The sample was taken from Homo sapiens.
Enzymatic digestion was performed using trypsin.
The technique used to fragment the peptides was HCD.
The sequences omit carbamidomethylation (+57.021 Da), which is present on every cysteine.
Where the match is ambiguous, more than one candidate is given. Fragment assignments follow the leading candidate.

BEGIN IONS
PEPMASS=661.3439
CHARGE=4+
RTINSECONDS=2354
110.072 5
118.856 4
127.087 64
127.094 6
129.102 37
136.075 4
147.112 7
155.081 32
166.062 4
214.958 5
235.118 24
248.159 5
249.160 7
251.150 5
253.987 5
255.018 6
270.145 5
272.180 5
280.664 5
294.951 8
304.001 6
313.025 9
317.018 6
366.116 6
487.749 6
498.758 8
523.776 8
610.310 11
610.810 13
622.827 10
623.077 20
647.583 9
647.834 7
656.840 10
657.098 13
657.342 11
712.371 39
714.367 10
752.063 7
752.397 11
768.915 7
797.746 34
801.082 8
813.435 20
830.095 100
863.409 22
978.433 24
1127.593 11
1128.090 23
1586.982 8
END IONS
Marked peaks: 147.11 is y1 +K, 248.16 is y2 +T, 863.41 is y8, 978.43 is y9 +D, 610.31 is y11^2 +LK, 714.37 is y19^3, 1127.59 is y20^2 +L, 752.06 is y20^3, 797.75 is y21^3 +H, 830.10 is y22^3 +P, 622.83 is y22^4, 155.08 is b2 +GP, 712.37 is b13^2, 768.92 is b14^2 +L, 129.10 is y1-H2O, 127.09 is a2, 656.84 is p-H2O^4, 235.12 is int(PH), 251.15 is int(HL), 110.07 is Imm-H, 610.81 is y11^2 13C, 623.08 is y22^4 13C, 752.40 is y20^3 13C, 1128.09 is y20^2 13C
First choice: GPPHLQIRPPSQDLKDGTQEEATK (confidence 90%)
Monoisotopic mass: 2641.3460 Da | Intensity explained: 74% | Bond coverage: 10 of 23 | From protein: Endoplasmic reticulum mannosyl-oligosaccharide 1,2-alpha-mannosidase (MAN1B1, Q9UKM7) | Precursor neutral mass: 2641.346 Da